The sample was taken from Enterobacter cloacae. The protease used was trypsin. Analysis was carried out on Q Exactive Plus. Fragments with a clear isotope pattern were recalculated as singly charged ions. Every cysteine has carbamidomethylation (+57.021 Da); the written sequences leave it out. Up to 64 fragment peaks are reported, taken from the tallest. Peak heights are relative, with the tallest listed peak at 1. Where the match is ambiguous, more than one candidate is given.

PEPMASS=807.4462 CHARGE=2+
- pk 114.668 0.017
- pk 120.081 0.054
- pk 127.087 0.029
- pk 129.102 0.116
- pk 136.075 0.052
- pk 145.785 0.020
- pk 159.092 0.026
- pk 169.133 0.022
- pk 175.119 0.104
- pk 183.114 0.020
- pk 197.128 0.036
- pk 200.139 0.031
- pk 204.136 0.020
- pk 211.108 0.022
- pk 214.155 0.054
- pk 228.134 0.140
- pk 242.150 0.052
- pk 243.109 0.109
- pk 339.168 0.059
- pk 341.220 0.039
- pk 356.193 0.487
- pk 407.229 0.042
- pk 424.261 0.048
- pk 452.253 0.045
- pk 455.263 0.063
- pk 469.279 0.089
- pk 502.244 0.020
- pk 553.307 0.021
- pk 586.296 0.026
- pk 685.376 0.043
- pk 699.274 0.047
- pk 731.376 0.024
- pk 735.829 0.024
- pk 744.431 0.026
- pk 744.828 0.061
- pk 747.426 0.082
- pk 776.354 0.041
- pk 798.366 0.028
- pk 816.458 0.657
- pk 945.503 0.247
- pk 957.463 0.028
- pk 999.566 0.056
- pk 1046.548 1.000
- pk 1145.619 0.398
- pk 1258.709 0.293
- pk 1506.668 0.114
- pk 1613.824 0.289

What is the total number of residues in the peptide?
The peptide is 14 residues long.

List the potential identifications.
INQLVTEPTLQTTR (confidence 99%)

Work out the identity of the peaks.
  175.119 y1
  816.458 y7
  945.503 y8
  1046.548 y9
  1145.619 y10
  1258.709 y11
  228.134 b2
  356.193 b3
  469.279 b4
  685.376 y12-NH3²⁺
  211.108 b2-NH3
  339.168 b3-NH3
  452.253 b4-NH3
  200.139 a2
  214.155 internal QL-CO
  242.150 internal QL
  243.109 internal NQ
  341.220 internal QLV
  455.263 internal NQLV

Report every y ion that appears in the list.
y1, y7, y8, y9, y10 and y11.